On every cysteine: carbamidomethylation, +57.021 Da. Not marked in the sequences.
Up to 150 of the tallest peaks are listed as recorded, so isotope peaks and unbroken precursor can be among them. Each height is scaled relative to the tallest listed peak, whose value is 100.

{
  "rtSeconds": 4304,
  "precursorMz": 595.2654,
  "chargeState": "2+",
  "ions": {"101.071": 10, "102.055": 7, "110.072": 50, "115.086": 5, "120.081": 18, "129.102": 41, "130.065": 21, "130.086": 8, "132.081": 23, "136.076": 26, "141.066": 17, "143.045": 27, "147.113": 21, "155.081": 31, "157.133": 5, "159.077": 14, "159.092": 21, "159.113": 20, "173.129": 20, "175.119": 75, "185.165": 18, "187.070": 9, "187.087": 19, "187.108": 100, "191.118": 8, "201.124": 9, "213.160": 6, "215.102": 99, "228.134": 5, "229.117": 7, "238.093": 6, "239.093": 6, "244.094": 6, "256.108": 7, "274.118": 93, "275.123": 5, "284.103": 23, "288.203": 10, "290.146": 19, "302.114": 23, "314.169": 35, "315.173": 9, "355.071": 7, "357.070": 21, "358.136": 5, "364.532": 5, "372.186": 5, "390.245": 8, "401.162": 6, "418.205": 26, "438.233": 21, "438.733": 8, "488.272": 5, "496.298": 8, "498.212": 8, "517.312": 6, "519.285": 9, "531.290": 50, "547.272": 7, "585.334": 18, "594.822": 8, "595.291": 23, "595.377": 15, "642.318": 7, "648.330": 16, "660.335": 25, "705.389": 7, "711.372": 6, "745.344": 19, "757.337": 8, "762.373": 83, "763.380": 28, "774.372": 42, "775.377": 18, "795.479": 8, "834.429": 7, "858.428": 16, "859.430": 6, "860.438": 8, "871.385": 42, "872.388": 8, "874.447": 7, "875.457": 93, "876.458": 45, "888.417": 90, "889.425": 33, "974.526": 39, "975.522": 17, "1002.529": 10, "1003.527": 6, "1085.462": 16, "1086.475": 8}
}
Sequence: DWNNELQDR [very strong, 99%]
Elemental formula: C49H72N16O19
Calculated mass: 1188.5160 Da
Ions assigned: {"101.071": "Imm-Q", "102.055": "Imm-E", "159.092": "Imm-W", "175.119": "y1", "274.118": "a2", "275.123": "a2 iso1", "284.103": "b2-H2O", "290.146": "y2", "302.114": "b2", "358.136": "internal-NNE", "418.205": "y3", "531.290": "y4", "642.318": "y5-H2O", "660.335": "y5", "774.372": "y6", "775.377": "y6 iso1", "871.385": "y7-NH3", "872.388": "y7-NH3 iso1", "888.417": "y7", "889.425": "y7 iso1"}

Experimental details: Enzyme used for proteolysis: trypsin. Measurements were performed with Q Exactive as the instrument.